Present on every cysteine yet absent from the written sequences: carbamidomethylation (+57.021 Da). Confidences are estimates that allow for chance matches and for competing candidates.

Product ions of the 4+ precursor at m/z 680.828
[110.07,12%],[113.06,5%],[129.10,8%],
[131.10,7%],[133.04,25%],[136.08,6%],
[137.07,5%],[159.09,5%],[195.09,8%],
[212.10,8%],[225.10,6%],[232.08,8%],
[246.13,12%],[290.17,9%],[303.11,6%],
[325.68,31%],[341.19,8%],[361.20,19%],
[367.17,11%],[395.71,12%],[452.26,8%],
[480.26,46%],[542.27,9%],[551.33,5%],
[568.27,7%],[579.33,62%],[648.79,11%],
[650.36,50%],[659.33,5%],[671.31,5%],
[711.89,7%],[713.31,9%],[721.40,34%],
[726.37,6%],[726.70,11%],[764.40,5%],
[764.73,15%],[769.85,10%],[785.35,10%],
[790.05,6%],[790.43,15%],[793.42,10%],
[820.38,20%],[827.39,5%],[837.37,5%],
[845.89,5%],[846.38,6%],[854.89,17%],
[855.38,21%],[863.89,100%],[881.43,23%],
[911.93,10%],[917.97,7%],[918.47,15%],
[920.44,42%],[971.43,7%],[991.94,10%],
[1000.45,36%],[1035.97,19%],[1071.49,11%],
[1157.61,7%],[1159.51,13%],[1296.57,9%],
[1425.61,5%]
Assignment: HSAALVAACISTIEHSTWNESNHGK, confident
Calculated mass: 2719.2773 Da; Matched intensity: 80%; Species: Arabidopsis thaliana; Order taken from the database: H1-S2, S16-T17, S21-N22, H23-K25
Matched peaks: 341.19 y3 +HGK | 542.27 y5 +SN | 671.31 y6 +E | 785.35 y7 +N | 971.43 y8 +W | 1159.51 y10 +ST | 1296.57 y11 +H | 648.79 y11^2+ | 1425.61 y12 +E | 713.31 y12^2+ | 769.85 y13^2+ +I | 820.38 y14^2+ +T | 863.89 y15^2+ +S | 920.44 y16^2+ +I | 1000.45 y17^2+ +C | 1035.97 y18^2+ +A | 1071.49 y19^2+ +A | 225.10 b2 +HS | 367.17 b4 +AA | 480.26 b5 +L | 579.33 b6 +V | 290.17 b6^2+ | 650.36 b7 +A | 325.68 b7^2+ | 721.40 b8 +A | 361.20 b8^2+ | 881.43 b9 +C | 129.10 y1-18 | 854.89 y15-18^2+ | 855.38 y15-17^2+ | 911.93 y16-17^2+ | 991.94 y17-17^2+ | 452.26 a5 | 551.33 a6 | 195.09 HG internal | 232.08 AC internal | 303.11 AAC internal | 110.07 imm. H | 133.04 imm. C(cam) | 159.09 imm. W

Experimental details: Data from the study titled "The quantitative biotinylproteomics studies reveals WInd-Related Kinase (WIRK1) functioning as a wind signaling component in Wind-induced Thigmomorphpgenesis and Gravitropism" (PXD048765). The material is from Arabidopsis thaliana. Sample conditions: material: aerial parts; treatment: wind 4 m/s for 5 min; genotype: MKK1-TurboID transgenic. Note that the instrument was Orbitrap Fusion Lumos.